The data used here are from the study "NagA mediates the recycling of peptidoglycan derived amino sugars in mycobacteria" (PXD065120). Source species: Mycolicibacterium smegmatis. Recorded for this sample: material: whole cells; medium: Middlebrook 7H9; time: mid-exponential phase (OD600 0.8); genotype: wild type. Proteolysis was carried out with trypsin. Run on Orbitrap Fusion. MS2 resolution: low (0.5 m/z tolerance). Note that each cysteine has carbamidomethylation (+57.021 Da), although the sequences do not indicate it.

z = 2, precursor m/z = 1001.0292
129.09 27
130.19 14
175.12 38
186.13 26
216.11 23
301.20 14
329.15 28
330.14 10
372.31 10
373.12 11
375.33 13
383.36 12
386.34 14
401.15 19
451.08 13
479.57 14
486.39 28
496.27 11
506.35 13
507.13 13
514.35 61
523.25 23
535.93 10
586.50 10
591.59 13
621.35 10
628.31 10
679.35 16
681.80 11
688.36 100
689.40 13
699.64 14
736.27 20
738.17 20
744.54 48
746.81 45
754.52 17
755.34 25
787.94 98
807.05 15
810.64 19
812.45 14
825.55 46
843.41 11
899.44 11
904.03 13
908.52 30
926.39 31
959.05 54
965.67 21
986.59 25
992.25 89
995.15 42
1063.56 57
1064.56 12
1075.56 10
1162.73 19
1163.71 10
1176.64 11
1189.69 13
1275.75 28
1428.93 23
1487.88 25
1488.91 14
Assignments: 175.12 y1, 186.13 b2, 375.33 y3, 383.36 b5-H2O, 401.15 b5, 486.39 a6 or y4-H2O, 496.27 b6-H2O, 514.35 b6, 688.36 y6, 689.40 y6 iso1, 744.54 y13++, 825.55 y7, 908.52 y8-H2O or y17++, 926.39 y8, 992.25 parent-H2O++, 1063.56 y9, 1064.56 y9 iso1, 1075.56 b11, 1162.73 y10, 1163.71 y10 iso1, 1176.64 b12, 1275.75 y11, 1487.88 y13, 1488.91 y13 iso1
Rank 1: GKSGALPDLVHTHPSETVR
Match confidence: very strong
Formula: C86H141N27O28
Theoretical neutral mass: 2000.0439 Da
Precursor mass error: -0.0 ppm
Backbone bonds with an ion: 11 of 18
Source protein: Cystathionine beta-synthase (MSMEG_5270, A0R2X8)
Location: 335-353
Protein's organism: Mycolicibacterium smegmatis
Precursor neutral mass: 2000.044 Da
Order taken from the database: G1-K2, S3-A5, P7-D8, P14-E16, T17-V18